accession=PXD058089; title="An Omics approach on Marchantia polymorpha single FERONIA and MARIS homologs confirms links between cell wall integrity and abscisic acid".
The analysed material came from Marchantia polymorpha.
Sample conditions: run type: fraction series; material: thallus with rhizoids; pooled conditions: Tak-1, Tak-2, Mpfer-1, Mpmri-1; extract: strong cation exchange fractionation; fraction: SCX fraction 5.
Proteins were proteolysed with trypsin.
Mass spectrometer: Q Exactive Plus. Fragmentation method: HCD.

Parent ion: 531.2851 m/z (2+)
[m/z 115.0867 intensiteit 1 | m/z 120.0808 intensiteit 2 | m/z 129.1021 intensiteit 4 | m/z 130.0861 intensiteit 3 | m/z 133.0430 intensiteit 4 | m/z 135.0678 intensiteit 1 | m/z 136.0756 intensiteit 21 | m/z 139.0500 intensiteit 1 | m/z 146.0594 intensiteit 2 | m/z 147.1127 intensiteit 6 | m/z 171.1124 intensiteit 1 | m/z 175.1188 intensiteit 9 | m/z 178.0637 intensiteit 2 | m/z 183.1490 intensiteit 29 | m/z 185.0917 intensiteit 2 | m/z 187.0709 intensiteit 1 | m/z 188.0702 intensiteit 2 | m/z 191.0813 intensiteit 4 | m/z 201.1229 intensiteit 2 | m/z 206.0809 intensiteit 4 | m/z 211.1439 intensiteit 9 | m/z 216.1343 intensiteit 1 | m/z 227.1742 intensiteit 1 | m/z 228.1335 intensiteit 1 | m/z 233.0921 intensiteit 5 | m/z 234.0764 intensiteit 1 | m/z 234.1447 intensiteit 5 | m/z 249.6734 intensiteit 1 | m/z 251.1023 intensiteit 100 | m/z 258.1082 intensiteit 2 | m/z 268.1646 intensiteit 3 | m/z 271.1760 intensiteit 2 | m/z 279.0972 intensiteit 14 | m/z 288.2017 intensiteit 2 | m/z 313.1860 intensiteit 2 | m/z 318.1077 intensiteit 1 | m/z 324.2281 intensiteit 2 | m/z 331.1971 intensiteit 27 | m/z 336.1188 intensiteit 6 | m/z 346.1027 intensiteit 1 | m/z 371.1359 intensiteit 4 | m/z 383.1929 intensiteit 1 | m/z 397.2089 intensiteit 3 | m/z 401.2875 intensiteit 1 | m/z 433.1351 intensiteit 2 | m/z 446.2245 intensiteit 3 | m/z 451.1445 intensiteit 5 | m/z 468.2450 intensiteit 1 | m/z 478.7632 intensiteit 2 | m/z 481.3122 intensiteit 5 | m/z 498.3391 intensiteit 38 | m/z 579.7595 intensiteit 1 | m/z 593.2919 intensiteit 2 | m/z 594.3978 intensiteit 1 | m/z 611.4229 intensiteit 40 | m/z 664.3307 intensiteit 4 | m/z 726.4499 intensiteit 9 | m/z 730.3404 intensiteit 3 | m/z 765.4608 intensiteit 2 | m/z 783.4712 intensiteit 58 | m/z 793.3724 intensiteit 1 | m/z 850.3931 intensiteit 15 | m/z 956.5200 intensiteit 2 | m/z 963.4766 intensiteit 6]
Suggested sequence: DYGDLPLLR
Reliability: confident, 99%
Modifications: none; Theoretical neutral mass: 1060.5553 Da; Protein: AIG1-type G domain-containing protein (AXG93_3296s1110, A0A176WM66); Order not shown by the fragments: D1-Y2
Peak labels: 136.08 (Imm-Y), 175.12 (y1+), 183.15 (LP-CO internal), 211.14 (LP internal), 227.17 (LL internal), 249.67 (y4++), 251.10 (a2+), 271.18 (y2-NH3+), 279.10 (b2+), 288.20 (y2+), 318.11 (b3-H2O+), 324.23 (LPL internal), 336.12 (b3+), 383.19 (GDLP internal), 401.29 (y3+), 433.14 (b4-H2O+), 451.14 (b4+), 481.31 (y4-NH3+), 498.34 (y4+), 594.40 (y5-NH3+), 611.42 (y5+), 726.45 (y6+), 765.46 (y7-H2O+), 783.47 (y7+)